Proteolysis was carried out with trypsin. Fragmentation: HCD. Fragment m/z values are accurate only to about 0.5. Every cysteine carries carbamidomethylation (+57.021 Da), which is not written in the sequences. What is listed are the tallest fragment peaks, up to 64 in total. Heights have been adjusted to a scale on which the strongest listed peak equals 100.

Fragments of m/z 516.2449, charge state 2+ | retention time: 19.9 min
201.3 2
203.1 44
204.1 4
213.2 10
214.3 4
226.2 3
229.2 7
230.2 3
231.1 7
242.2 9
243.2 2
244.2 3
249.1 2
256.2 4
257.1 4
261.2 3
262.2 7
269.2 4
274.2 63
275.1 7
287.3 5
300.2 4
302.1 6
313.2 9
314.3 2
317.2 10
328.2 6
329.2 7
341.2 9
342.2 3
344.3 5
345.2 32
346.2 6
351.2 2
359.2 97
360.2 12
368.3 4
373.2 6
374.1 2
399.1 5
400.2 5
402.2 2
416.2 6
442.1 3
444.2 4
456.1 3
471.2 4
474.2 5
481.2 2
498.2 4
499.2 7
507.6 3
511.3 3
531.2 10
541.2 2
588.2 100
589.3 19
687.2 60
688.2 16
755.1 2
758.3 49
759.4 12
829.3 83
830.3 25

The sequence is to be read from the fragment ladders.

Precursor at m/z 516.2449 and 2+, hence neutral mass 1030.475 Da.

Starting from water plus a proton (19.018), the y series reads from the C-terminus:
y2 262.2: +243.2 = possibly D + K/Q, or E + N, or G + W, or R + S
y3 359.2: +97.0 = P
y4 474.2: +115.0 = D
y5 531.2: +57.0 = G
y6 588.2: +57.0 = G
y7 687.2: +99.0 = V
y8 758.3: +71.1 = A
y9 829.3: +71.0 = A
How far from the last y ion to MH+? 202.2 = possibly A + M, or D + S, or T + T

b fragments, read from the N-terminus, starting with one proton (1.007):
b2 203.1: +202.1 = possibly A + M, or D + S, or T + T
b3 274.2: +71.1 = A
b4 345.2: +71.0 = A
b5 444.2: +99.0 = V

These singly charged ions give only part of the sequence: [gap 202.1]AAVGGDP[gap 243.2].

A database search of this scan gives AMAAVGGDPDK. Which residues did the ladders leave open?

AM accounts for the 202.1 gap (calc. 202.078).
DK accounts for the 243.2 gap (calc. 243.122).
Whole peptide: calculated 1030.475 Da, measured 1030.475.

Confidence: very strong, 99%
Assigned peaks: [(203.1, "b2"), (244.2, "y2-H2O"), (256.2, "b3-H2O"), (262.2, "y2"), (274.2, "b3"), (317.2, "a4"), (341.2, "y3-H2O"), (345.2, "b4"), (359.2, "y3"), (360.2, "y3 13C"), (416.2, "a5"), (444.2, "b5"), (474.2, "y4"), (531.2, "y5"), (588.2, "y6"), (589.3, "y6 13C"), (687.2, "y7"), (688.2, "y7 13C"), (758.3, "y8"), (759.4, "y8 13C"), (829.3, "y9"), (830.3, "y9 13C")]